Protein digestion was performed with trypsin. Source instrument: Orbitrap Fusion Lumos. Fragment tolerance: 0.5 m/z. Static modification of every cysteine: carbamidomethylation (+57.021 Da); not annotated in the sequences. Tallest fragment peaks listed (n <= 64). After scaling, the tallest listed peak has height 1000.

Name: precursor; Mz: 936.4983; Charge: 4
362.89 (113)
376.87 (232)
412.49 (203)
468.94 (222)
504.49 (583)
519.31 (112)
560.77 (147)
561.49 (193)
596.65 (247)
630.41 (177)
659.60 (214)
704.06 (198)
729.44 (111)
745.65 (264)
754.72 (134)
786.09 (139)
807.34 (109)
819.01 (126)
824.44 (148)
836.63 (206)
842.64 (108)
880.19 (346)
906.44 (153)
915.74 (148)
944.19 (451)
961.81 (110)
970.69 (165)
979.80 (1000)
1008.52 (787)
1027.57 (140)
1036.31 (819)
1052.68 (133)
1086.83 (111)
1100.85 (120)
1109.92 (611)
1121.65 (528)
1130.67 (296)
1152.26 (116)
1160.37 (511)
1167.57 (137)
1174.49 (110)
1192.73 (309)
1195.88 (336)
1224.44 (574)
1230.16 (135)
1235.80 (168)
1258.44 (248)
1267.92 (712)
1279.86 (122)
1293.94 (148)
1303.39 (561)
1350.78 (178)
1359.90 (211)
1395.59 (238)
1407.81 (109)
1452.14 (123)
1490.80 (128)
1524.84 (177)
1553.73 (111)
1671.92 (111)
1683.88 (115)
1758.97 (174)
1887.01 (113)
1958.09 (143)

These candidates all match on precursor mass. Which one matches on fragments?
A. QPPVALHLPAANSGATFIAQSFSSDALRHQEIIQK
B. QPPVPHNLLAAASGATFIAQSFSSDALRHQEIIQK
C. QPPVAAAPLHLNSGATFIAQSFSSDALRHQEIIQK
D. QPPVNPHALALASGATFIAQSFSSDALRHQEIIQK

Best fit: D

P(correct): 0.99
Annotated peaks: b5-17 = 519.31, y5 = 630.41, b8-17 = 824.44, y14(2+) = 836.63, y15(2+) = 880.19, y16(2+) = 944.19, y17-18(2+) = 970.69, y17(2+) = 979.80, b10-17 = 1008.52, y18(2+) = 1036.31, y19(2+) or b22(2+) = 1109.92, b11-17 = 1121.65, y20(2+) = 1160.37, b12-17 = 1192.73, y21(2+) = 1195.88, y22(2+) = 1224.44, y10 = 1235.80, y23(2+) = 1267.92, y24(2+) = 1303.39, y11 = 1350.78, y25(2+) = 1359.90, y26(2+) = 1395.59, b15-17 = 1407.81, y27(2+) = 1452.14, y13 = 1524.84, y14 = 1671.92, y15 = 1758.97, y16 = 1887.01, y17 = 1958.09